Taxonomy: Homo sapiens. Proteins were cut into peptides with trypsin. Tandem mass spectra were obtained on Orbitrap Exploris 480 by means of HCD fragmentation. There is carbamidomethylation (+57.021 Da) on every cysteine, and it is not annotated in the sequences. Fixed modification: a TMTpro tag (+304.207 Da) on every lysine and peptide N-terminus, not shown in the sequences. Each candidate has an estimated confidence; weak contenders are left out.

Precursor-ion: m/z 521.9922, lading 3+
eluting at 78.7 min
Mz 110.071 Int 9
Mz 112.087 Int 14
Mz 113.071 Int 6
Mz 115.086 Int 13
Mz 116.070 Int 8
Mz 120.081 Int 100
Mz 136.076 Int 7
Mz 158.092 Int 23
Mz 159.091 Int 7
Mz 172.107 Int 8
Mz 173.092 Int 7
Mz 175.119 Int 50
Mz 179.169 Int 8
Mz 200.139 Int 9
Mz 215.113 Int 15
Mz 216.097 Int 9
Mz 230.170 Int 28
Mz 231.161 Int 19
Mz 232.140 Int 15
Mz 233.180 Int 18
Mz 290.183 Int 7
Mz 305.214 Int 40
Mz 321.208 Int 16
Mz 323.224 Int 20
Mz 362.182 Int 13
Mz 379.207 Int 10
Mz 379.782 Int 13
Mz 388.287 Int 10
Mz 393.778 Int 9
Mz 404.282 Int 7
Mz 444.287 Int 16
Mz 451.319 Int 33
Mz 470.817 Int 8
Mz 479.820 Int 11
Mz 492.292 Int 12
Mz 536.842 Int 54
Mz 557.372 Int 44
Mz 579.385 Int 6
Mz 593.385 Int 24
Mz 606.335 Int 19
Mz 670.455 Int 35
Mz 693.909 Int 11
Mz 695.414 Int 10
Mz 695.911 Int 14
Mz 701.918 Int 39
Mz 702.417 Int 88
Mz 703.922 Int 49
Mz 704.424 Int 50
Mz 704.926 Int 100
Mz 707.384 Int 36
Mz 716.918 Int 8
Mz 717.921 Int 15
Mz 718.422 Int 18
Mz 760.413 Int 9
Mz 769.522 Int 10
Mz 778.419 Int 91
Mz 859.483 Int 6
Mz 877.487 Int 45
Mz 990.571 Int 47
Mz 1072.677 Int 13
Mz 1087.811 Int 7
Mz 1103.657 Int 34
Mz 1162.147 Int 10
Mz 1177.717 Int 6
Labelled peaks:
175.119,y1
232.140,y2
379.207,y3
492.292,y4
606.335,y5
707.384,y6
778.419,y7
877.487,y8
990.571,y9
1103.657,y10
231.161,b1^2
393.778,b4^2
479.820,b6^2
1072.677,b7
536.842,b7^2
593.385,b8^2
158.092,y1-17
215.113,y2-17
362.182,y3-17
760.413,y7-18
859.483,y8-18
557.372,b2-17
670.455,b3-17
769.522,b4-17
470.817,b6-18^2
173.092,internal AT
216.097,internal TN
112.087,immonium R-17
120.081,immonium F
305.214,whole tag
Ranking:
1. RILVATNLFGR (prob. 99%)
Modifications: only the fixed ones | Theoretical neutral mass: 1562.9581 Da | Matched intensity: 55% | Cleavages seen: 10 of 10 | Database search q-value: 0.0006 | Neutral mass: 1562.955 Da | Residues the ladder does not order: none